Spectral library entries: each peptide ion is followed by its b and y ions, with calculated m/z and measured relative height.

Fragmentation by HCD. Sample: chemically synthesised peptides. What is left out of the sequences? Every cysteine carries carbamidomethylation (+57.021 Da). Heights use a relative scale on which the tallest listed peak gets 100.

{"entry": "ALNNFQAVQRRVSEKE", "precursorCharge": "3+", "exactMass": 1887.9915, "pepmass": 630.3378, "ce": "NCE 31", "ions": [[909.484, 4, "y15++"], [871.476, 6, "b15++"], [852.942, 100, "y14++"], [807.429, 2, "b14++"], [795.921, 26, "y13++"], [738.900, 16, "y12++"], [665.365, 13, "y11++"], [601.336, 8, "y10++"], [565.817, 1, "y9++"], [299.171, 3, "b3"], [276.155, 1, "y2"], [185.128, 15, "b2"], [148.060, 7, "y1"]]}

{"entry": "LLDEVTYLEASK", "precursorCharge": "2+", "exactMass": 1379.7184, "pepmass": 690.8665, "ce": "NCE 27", "ions": [[1267.642, 10, "y11"], [1154.558, 100, "y10"], [1039.531, 19, "y9"], [910.488, 29, "y8"], [834.424, 2, "b7"], [811.420, 66, "y7"], [710.372, 19, "y6"], [671.361, 2, "b6"], [634.324, 2, "y11++"], [570.313, 5, "b5"], [547.309, 13, "y5"], [471.245, 15, "b4"], [434.225, 12, "y4"], [342.202, 19, "b3"], [305.182, 12, "y3"], [234.145, 9, "y2"], [227.175, 37, "b2"], [147.113, 5, "y1"]]}

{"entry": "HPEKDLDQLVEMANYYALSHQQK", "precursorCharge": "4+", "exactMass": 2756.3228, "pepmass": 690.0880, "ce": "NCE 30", "ions": [[1453.689, 3, "y12"], [1322.649, 10, "y11"], [1251.612, 13, "y10"], [1137.569, 14, "y9"], [1076.537, 8, "b9"], [1019.489, 4, "y17++"], [974.505, 60, "y8"], [963.453, 8, "b8"], [961.975, 9, "y16++"], [897.946, 15, "y15++"], [892.420, 24, "b15++"], [874.095, 15, "y22+++"], [841.404, 53, "y14++"], [835.394, 14, "b7"], [828.393, 4, "b21+++"], [811.442, 100, "y7"], [810.888, 42, "b14++"], [791.870, 53, "y13++"], [753.867, 24, "b13++"], [740.405, 47, "y6"], [727.348, 41, "y12++"], [720.367, 8, "b6"], [718.348, 27, "b12++"], [661.828, 27, "y11++"], [652.828, 33, "b11++"], [627.321, 59, "y5"], [626.309, 14, "y10++"], [607.283, 8, "b5"], [595.282, 6, "b15+++"], [588.306, 17, "b10++"], [569.288, 10, "y9++"], [540.289, 24, "y4"], [538.772, 22, "b9++"], [487.756, 15, "y8++"], [482.230, 8, "b8++"], [418.201, 22, "b7++"], [406.225, 12, "y7++"], [403.230, 10, "y3"], [370.706, 4, "y6++"], [314.164, 3, "y5++"], [275.171, 4, "y2"], [235.119, 23, "b2"], [147.113, 13, "y1"]]}

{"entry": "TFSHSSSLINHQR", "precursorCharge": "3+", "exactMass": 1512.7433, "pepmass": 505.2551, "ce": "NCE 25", "ions": [[847.394, 24, "b8"], [706.855, 6, "y12++"], [667.363, 6, "y5"], [633.321, 100, "y11++"], [589.805, 29, "y10++"], [554.279, 29, "y4"], [521.275, 18, "y9++"], [473.214, 53, "b4"], [440.236, 6, "y3"], [334.185, 6, "y5++"], [277.643, 6, "y4++"], [249.123, 12, "b2"]]}

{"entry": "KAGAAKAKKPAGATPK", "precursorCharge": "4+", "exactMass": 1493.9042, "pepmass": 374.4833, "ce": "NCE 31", "ions": [[769.457, 17, "y8"], [726.462, 17, "b8"], [648.393, 11, "y14++"], [641.362, 78, "y7"], [626.380, 11, "b14++"], [619.883, 11, "y13++"], [598.367, 11, "b7"], [584.364, 11, "y12++"], [575.856, 11, "b13++"], [548.846, 17, "y11++"], [544.309, 39, "y6"], [540.338, 17, "b12++"], [527.330, 17, "b6"], [484.798, 28, "y10++"], [473.272, 39, "y5"], [456.277, 83, "y15+++"], [450.273, 6, "b15+++"], [449.279, 17, "y9++"], [432.598, 33, "y14+++"], [417.923, 11, "b14+++"], [413.591, 11, "y13+++"], [399.235, 28, "b5"], [389.912, 11, "y12+++"], [366.233, 11, "y11+++"], [363.735, 17, "b8++"], [345.213, 17, "y3"], [323.534, 6, "y10+++"], [321.184, 67, "y7++"], [244.166, 100, "y2"], [200.139, 56, "b2"], [147.113, 56, "y1"]]}

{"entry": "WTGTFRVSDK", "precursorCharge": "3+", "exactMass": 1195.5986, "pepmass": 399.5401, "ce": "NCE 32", "ions": [[909.479, 18, "y8"], [852.457, 23, "y7"], [751.410, 37, "y6"], [604.341, 14, "y5"], [525.754, 17, "b9++"], [505.767, 68, "y9++"], [468.240, 4, "b8++"], [455.243, 79, "y8++"], [448.240, 17, "y4"], [426.732, 38, "y7++"], [376.208, 18, "y6++"], [349.172, 27, "y3"], [302.674, 4, "y5++"], [288.134, 6, "b2"], [262.140, 29, "y2"], [147.113, 100, "y1"]]}

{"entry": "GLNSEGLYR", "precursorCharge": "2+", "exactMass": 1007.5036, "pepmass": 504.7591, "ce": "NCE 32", "ions": [[838.405, 85, "y7"], [724.362, 70, "y6"], [637.330, 44, "y5"], [508.288, 100, "y4"], [501.230, 2, "b5"], [451.266, 9, "y3"], [419.706, 2, "y7++"], [372.188, 3, "b4"], [362.685, 2, "y6++"], [338.182, 21, "y2"], [285.156, 9, "b3"], [175.119, 18, "y1"], [171.113, 32, "b2"]]}

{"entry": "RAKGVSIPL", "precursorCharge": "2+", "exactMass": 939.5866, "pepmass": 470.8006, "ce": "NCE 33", "ions": [[713.456, 11, "y7"], [712.446, 34, "b7"], [599.362, 10, "b6"], [512.330, 3, "b5"], [405.253, 1, "b8++"], [356.727, 2, "b7++"], [229.155, 100, "y2"]]}

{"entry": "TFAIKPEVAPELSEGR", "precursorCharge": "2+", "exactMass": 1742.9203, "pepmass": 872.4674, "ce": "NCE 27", "ions": [[1311.690, 12, "y12"], [1183.595, 100, "y11"], [1086.543, 3, "y10"], [957.500, 4, "y9"], [886.503, 3, "b8"], [858.432, 6, "y8"], [787.394, 6, "y7"], [748.409, 3, "y14++"], [712.891, 3, "y13++"], [658.392, 1, "b6"], [656.349, 19, "y12++"], [592.301, 3, "y11++"], [433.245, 13, "b4"], [320.160, 52, "b3"], [249.123, 9, "b2"], [232.140, 3, "y2"]]}